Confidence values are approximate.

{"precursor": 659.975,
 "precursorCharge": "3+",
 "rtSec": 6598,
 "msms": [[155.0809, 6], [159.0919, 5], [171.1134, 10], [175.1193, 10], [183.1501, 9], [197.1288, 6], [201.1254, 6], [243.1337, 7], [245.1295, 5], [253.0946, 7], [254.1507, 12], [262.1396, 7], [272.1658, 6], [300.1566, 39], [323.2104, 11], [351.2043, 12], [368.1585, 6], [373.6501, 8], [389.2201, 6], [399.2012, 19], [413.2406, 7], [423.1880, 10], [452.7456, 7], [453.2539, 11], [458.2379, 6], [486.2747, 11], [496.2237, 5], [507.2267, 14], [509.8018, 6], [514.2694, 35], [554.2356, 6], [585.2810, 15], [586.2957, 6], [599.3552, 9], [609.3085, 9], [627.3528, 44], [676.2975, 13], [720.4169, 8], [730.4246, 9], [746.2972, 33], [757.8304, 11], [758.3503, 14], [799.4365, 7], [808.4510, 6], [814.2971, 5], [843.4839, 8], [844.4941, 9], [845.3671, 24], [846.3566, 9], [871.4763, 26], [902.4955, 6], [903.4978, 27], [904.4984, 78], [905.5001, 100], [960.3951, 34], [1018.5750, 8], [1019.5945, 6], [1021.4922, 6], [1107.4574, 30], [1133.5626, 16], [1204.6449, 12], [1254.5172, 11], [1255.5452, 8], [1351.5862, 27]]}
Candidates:
1) LPGPVYPFFDVC[Carboxymethyl]WHDK: 99%
Modifications: carboxymethylation on C12 | Chemical formula: C96H128N20O24S | Calculated mass: 1976.9131 Da | Explained intensity: 43% | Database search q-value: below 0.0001 | Order taken from the database: L1-V5, P7-F8, D15-K16
Ion assignments: imm W at 159.0919, a2 at 183.1501, internal-GPV at 254.1507, y2 at 262.1396, internal-PGPV at 351.2043, y5²⁺ at 373.6501, y3 at 399.2012, y6²⁺ at 423.1880, internal-PFFD at 507.2267, internal-PGPVY at 514.2694, y8²⁺ at 554.2356, y4 at 585.2810, a6 at 599.3552, b6 at 627.3528, y10²⁺ at 676.2975, y5 at 746.2972, y11²⁺ at 757.8304, a8 at 843.4839, y6 at 845.3671, b8 at 871.4763, y7 at 960.3951, y8 at 1107.4574, y10 at 1351.5862

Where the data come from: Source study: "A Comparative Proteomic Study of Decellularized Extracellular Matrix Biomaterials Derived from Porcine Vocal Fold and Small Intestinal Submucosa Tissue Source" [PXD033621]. The material is from Sus scrofa. Conditions of this sample: material: vocal fold; treatment: decellularized. Enzyme used for proteolysis: trypsin. MS used: Orbitrap Fusion.